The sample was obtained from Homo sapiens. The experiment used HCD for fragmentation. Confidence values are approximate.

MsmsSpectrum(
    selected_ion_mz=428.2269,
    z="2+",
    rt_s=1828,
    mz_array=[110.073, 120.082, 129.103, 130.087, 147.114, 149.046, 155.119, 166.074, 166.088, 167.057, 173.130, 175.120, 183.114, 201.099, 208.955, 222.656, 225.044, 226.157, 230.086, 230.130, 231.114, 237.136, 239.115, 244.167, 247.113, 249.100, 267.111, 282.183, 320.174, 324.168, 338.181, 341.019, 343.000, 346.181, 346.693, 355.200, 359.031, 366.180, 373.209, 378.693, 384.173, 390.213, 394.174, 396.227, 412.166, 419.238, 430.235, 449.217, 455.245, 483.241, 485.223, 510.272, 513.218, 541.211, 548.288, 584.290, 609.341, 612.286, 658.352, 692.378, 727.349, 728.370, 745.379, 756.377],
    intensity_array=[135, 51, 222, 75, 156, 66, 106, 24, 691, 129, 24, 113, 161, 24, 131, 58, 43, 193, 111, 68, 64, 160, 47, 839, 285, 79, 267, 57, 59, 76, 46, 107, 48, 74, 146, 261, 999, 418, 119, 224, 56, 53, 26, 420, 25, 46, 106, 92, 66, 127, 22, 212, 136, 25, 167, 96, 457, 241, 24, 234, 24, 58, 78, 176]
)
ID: VM[Oxidation]VHEPK
Confidence: secure, 99%
Mods: oxidation on M2
Precursor mass error: +8.4 ppm
Matched intensity: 58%
Bonds covered: 6 of 6
Protein match: Kinesin-like protein KIF2A (KIF2A, O00139)
Protein positions: 254-260
Protein's organism: Homo sapiens
What each peak is: 147.114 y1, 244.167 y2, 373.209 y3, 510.272 y4, 609.341 y5, 756.377 y6, 378.693 y6²⁺, 247.113 b2, 346.181 b3, 483.241 b4, 612.286 b5, 129.103 y1-H2O, 130.087 y1-NH3, 226.157 y2-H2O, 355.200 y3-H2O, 692.378 y6-CH4SO, 346.693 y6-CH4SO²⁺, 183.114 b2-CH4SO, 282.183 b3-CH4SO, 548.288 b5-CH4SO, 455.245 a4, 584.290 a5, 396.227 precursor-CH4SO²⁺, 366.180 internal-VHE, 384.173 internal-M[Oxidation]VH, 513.218 internal-M[Oxidation]VHE, 110.073 H immonium